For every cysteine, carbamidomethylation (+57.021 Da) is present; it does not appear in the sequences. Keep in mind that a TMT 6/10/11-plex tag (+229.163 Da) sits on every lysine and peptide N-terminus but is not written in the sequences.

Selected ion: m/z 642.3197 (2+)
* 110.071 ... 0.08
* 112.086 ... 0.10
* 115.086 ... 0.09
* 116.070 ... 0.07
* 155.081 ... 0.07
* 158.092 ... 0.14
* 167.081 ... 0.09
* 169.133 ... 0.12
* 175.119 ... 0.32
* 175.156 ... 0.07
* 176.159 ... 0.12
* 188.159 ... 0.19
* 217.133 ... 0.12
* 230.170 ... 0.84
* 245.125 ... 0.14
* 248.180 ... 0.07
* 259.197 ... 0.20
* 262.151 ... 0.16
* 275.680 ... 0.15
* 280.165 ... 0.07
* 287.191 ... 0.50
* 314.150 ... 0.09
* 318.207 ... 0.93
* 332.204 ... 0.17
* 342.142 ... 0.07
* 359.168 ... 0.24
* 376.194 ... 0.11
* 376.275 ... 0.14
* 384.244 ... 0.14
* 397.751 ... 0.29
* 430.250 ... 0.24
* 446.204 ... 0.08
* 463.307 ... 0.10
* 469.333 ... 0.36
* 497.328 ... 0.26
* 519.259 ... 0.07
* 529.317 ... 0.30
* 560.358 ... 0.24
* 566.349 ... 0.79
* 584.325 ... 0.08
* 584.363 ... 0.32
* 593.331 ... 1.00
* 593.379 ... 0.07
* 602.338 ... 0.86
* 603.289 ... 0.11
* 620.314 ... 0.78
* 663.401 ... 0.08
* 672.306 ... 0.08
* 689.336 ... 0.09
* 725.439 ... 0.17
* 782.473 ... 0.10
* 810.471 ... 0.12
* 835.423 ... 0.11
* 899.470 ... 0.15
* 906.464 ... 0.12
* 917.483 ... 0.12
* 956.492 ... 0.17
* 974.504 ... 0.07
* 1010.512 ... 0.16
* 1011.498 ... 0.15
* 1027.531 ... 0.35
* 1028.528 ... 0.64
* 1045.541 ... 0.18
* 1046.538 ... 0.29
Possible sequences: {"GPLS[Phospho]PFNSR": 0.99}
Chemical formula: C51[13C]4H88N14[15N]O18P
Calculated mass: 1282.6274 Da
Error: -2.0 ppm
Explained intensity: 46%
Backbone bonds with an ion: 7 of 8
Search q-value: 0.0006
Measured neutral mass: 1282.625 Da
Marked peaks: 112.086 immonium R-NH3; 158.092 y1-NH3; 175.119 y1; 230.170 cleaved tag; 245.125 y2-NH3; 259.197 a1; 262.151 y2; 287.191 b1; 359.168 y3-NH3; 376.194 y3; 384.244 b2; 446.204 PFNS internal; 469.333 a3; 497.328 b3; 566.349 b4-H3PO4; 593.331 precursor-H3PO4^2; 603.289 y5-NH3; 620.314 y5; 663.401 b5-H3PO4; 689.336 y6-H3PO4; 810.471 b6-H3PO4; 899.470 y8-H3PO4

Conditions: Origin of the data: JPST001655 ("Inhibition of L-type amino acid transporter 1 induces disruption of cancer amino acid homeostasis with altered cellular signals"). Source species: Homo sapiens. Tryptic phosphopeptides enriched by Fe(III)-IMAC, TMT 10-plex labeled, mixed, high pH C18 fractionated; nano LC-MS/MS on Q Exactive, MS2-based TMT quantitation. Recorded for this sample: material: biliary tract cancer cells; strain: KKU-100; time: 30 min; extract: Fe(III)-IMAC phosphopeptide enrichment. The sample was digested using trypsin. MS/MS acquired on Q Exactive.